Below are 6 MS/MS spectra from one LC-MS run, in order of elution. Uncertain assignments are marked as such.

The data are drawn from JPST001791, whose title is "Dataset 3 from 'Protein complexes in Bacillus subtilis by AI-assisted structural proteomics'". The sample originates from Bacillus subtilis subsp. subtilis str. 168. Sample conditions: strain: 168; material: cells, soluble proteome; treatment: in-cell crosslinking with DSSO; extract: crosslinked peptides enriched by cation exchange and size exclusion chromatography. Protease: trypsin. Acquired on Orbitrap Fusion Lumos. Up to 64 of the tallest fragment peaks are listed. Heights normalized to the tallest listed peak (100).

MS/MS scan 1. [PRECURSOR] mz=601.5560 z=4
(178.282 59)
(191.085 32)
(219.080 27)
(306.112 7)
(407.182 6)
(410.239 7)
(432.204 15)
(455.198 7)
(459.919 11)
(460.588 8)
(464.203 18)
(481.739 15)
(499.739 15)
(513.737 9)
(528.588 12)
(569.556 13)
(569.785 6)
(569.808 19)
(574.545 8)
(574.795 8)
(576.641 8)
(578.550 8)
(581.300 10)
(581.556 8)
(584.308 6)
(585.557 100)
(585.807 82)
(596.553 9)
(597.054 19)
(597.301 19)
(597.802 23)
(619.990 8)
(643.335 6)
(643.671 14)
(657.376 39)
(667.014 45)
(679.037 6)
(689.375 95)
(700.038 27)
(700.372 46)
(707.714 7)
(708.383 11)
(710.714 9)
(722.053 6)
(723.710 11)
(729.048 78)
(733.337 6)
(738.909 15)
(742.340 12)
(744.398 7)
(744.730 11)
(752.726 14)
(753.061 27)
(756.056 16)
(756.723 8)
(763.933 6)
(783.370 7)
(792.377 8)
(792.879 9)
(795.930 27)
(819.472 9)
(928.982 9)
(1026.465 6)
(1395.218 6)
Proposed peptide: M[Oxidation]ASVAAEHNVPIVLM[Oxidation]HNRPER
ID confidence: 99%
Other candidates: -
Chemical formula: C101H167N33O31S2
Stretches of unproven order: P11-I12, V13-R21
Ion assignments: 191.09 -> a2; 219.08 -> b2; 306.11 -> b3; 407.18 -> b8^2; 455.20 -> b9-H2O^2; 459.92 -> y11^3; 464.20 -> b9^2; 513.74 -> b10^2; 576.64 -> y14^3; 584.31 -> y9^2; 585.56 -> precursor-CH4SO^4; 585.81 -> precursor-CH4SO^4 iso1; 597.05 -> precursor-H2O^4; 597.30 -> precursor-NH3^4; 643.34 -> y16^3; 657.38 -> y11-CH4SO^2; 667.01 -> y17^3; 689.38 -> y11^2; 700.04 -> y18^3; 700.37 -> y18^3 iso1; 729.05 -> y19^3; 738.91 -> y12^2; 752.73 -> y20^3; 753.06 -> y20^3 iso1; 763.93 -> y13-CH4SO^2; 795.93 -> y13^2; 928.98 -> y15^2; 1026.47 -> b10

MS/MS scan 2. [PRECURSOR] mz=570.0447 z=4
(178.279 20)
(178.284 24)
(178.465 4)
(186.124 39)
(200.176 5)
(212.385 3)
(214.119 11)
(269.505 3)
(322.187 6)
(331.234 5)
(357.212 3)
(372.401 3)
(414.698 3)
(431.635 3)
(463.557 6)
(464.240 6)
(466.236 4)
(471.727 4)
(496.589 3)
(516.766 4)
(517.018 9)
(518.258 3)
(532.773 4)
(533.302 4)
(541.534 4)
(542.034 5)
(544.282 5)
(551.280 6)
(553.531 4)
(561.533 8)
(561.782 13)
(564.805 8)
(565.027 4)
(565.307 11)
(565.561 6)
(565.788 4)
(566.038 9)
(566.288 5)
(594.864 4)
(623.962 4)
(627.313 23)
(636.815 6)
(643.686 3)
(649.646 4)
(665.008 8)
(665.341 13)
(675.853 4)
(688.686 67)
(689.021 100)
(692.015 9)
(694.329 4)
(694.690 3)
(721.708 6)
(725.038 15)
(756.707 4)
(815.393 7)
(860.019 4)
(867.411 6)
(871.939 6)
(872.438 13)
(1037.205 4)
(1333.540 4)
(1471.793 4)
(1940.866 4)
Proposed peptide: NVALHLLEDHAHHC[+71.0371]VADAIK
ID confidence: 90%
Other candidates: -
Ion assignments: 186.12 -> a2; 214.12 -> b2; 322.19 -> int(ALH); 331.23 -> y3; 464.24 -> y8^2; 496.59 -> b13^3; 516.77 -> y18^4; 517.02 -> y18^4 iso1; 532.77 -> y9^2; 541.53 -> y19^4; 565.79 -> precursor-NH3^4; 566.04 -> precursor-NH3^4 iso1; 566.29 -> precursor-NH3^4 iso2; 627.31 -> y16^3; 636.82 -> y11^2; 649.65 -> b17^3; 665.01 -> y17^3; 665.34 -> y17^3 iso1; 675.85 -> b12^2; 688.69 -> y18^3; 689.02 -> y18^3 iso1; 694.33 -> y12^2; 721.71 -> y19^3; 815.39 -> y14^2; 871.94 -> y15^2; 872.44 -> y15^2 iso1

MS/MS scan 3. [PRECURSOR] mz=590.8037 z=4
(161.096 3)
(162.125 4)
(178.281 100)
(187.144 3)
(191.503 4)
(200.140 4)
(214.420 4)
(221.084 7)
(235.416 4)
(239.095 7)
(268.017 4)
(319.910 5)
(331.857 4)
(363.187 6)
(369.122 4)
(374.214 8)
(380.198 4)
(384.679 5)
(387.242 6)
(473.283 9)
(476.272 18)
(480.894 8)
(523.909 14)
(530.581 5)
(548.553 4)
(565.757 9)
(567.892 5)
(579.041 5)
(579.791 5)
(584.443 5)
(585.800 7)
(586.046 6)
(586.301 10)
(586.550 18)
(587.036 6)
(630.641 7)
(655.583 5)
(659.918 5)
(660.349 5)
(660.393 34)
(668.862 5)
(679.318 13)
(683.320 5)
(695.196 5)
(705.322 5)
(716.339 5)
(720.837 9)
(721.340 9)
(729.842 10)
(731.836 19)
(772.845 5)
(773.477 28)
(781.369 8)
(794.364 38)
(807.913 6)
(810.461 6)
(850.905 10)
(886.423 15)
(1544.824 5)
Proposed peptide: RYSQMTPHELNTEIALLSEK
ID confidence: 90%
Other candidates: -
Chemical formula: C102H166N28O34S
Stretches of unproven order: R1-E9, L10-N11, S18-K20
Ion assignments: 363.19 -> y3; 387.24 -> y7^2; 476.27 -> y4; 565.76 -> b9^2; 586.30 -> precursor-H2O^4; 586.55 -> precursor-NH3^4; 660.39 -> y6; 679.32 -> b11^2; 720.84 -> b12-H2O^2; 721.34 -> b12-H2O^2 iso1; 729.84 -> b12^2; 773.48 -> y7; 794.36 -> b13^2; 850.91 -> b14^2; 886.42 -> b15^2

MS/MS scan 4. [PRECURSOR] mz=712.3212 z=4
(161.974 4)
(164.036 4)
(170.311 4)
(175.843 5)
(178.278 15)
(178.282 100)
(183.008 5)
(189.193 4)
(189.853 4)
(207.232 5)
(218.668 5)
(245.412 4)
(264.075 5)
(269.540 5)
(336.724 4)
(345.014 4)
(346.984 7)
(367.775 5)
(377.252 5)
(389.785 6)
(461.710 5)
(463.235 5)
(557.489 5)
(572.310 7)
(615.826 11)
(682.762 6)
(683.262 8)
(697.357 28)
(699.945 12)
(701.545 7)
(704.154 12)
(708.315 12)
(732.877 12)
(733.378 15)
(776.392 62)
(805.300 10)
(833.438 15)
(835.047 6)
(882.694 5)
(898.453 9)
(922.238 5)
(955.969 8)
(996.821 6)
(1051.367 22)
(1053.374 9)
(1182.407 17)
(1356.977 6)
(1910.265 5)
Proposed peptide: DPEGNEYMDMLSAYSAVNQGHRHPK
ID confidence: 90%
Other candidates: -
Chemical formula: C120H180N36O41S2
Stretches of unproven order: D1-Y7, A16-K25
Ion assignments: 572.31 -> y10^2; 615.83 -> y11^2; 697.36 -> y12^2; 732.88 -> y13^2; 733.38 -> y13^2 iso1; 776.39 -> y14^2; 805.30 -> b7; 898.45 -> y16^2; 955.97 -> y17^2; 1051.37 -> b9; 1182.41 -> b10

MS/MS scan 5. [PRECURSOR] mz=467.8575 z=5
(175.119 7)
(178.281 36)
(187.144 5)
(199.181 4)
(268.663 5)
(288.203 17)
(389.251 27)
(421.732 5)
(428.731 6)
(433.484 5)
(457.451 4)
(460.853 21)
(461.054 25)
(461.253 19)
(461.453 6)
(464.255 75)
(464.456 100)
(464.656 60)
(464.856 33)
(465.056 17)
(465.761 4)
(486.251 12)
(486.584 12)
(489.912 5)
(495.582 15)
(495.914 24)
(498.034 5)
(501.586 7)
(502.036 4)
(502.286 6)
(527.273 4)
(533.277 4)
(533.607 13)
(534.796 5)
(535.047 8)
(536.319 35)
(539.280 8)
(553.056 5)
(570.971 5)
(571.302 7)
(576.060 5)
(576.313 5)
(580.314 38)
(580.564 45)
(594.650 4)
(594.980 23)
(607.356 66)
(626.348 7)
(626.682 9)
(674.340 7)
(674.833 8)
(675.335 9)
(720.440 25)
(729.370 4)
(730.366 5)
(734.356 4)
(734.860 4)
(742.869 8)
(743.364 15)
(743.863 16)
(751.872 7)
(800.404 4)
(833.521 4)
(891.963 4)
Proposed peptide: QAMKPDTIHTLEHLLAFTIR
ID confidence: 90%
Other candidates: -
Chemical formula: C105H171N29O29S
Stretches of unproven order: Q1-K4, P5-H13
Ion assignments: 175.12 -> y1; 268.66 -> y4^2; 288.20 -> y2; 389.25 -> y3; 464.26 -> precursor-H2O^5; 464.46 -> precursor-NH3^5; 464.66 -> precursor-NH3^5 iso1; 464.86 -> precursor-NH3^5 iso2; 465.06 -> precursor-NH3^5 iso3; 501.59 -> b13^3; 536.32 -> y4; 539.28 -> b14^3; 607.36 -> y5; 626.35 -> y16^3; 626.68 -> y16^3 iso1; 674.34 -> b12-H2O^2; 674.83 -> b12-NH3^2; 675.34 -> b12-NH3^2 iso1; 720.44 -> y6; 742.87 -> b13-H2O^2; 743.36 -> b13-NH3^2; 743.86 -> b13-NH3^2 iso1; 751.87 -> b13^2; 833.52 -> y7; 891.96 -> b16-NH3^2

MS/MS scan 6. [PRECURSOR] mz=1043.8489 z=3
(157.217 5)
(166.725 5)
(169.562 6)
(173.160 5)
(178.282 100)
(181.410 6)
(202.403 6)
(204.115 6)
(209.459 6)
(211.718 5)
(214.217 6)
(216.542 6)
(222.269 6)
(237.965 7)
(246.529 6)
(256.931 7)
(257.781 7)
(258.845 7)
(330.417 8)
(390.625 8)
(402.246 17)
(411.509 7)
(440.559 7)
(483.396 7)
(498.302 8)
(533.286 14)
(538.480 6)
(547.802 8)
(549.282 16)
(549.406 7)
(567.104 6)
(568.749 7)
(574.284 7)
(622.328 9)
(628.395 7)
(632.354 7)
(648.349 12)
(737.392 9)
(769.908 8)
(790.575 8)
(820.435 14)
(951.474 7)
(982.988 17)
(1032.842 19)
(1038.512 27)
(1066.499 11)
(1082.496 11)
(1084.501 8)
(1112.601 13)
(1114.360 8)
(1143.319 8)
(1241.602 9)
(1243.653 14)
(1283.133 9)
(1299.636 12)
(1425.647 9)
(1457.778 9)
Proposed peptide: RLVEVQQTSAMLTTFNEVDM[Oxidation]TAVM[Oxidation]NLR
ID confidence: 65%
Other candidates: RLVEVQQTSAM[Oxidation]LTTFNEVDMTAVM[Oxidation]NLR 25%
These differ only in where the modification sits.
Ion assignments for the leading candidate: 402.25 -> y3; 498.30 -> b4; 547.80 -> b10-H2O^2; 549.28 -> y4; 622.33 -> b11^2; 648.35 -> y5; 820.44 -> y7; 1082.50 -> y9; 1112.60 -> b10; 1241.60 -> b22^2; 1243.65 -> b11; 1457.78 -> b13